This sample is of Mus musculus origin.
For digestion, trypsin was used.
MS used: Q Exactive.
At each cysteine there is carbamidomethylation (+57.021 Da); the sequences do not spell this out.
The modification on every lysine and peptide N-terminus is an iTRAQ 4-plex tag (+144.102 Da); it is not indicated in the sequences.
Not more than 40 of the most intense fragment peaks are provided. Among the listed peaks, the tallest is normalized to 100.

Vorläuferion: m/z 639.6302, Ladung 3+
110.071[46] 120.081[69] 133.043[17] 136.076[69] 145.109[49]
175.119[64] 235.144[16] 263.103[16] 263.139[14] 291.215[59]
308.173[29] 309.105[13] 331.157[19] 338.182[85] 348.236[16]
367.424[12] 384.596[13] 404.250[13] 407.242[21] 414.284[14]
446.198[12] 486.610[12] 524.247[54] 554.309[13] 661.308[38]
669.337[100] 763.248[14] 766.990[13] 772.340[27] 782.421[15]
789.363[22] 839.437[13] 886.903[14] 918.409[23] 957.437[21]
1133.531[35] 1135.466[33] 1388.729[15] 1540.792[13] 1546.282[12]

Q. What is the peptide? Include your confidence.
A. YVFDIGCEQHGEYR
Certainty: secure
Close rivals: none

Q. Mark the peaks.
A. 110.071 -> imm. H | 120.081 -> imm. F | 133.043 -> imm. C(cam) | 136.076 -> imm. Y | 145.109 -> cleaved tag | 175.119 -> y1 | 263.103 -> int FD | 308.173 -> b1 | 331.157 -> y5^2 | 338.182 -> y2 | 407.242 -> b2 | 524.247 -> y4 | 554.309 -> b3 | 661.308 -> y5 | 669.337 -> b4 | 772.340 -> y6-NH3 | 782.421 -> b5 | 789.363 -> y6 | 839.437 -> b6 | 918.409 -> y7 | 1135.466 -> y9